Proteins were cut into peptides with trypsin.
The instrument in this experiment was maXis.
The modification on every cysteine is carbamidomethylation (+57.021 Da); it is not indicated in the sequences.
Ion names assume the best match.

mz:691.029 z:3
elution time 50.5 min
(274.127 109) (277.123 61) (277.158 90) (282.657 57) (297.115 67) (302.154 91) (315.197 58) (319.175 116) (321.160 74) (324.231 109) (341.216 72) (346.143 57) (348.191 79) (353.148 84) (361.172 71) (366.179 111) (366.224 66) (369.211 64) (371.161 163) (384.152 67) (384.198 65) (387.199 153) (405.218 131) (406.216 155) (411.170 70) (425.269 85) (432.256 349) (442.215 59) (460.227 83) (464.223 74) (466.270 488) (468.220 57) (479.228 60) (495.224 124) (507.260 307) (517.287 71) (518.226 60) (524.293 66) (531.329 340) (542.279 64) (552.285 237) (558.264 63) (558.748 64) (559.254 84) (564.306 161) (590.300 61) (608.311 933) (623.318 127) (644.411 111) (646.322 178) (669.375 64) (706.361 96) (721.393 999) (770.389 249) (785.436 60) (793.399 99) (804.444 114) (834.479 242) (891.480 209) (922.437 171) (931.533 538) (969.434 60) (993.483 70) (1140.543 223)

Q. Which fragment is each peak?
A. 406.216 is y3 +QMK; 507.260 is y4 +T; 608.311 is y5 +T; 721.393 is y6 +L; 834.479 is y7 +I; 931.533 is y8 +P; 466.270 is y8++; 366.179 is b3 +FAF; 495.224 is b4 +E; 623.318 is b5 +K; 770.389 is b6 +F; 1140.543 is b10; 590.300 is y5-H2O; 993.483 is b9-H2O; 324.231 is int PIL; 552.285 is int FEKF

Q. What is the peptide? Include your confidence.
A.
- FAFEKFPGSEPILTTQMK | near certain

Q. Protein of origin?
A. Carbamoyl phosphate synthase arginine-specific large chain, chloroplastic (LOC123443736, A0A8I6XMW4), residues 432 to 449.

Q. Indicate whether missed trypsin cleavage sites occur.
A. Missed cleavage count: 1; located after K5.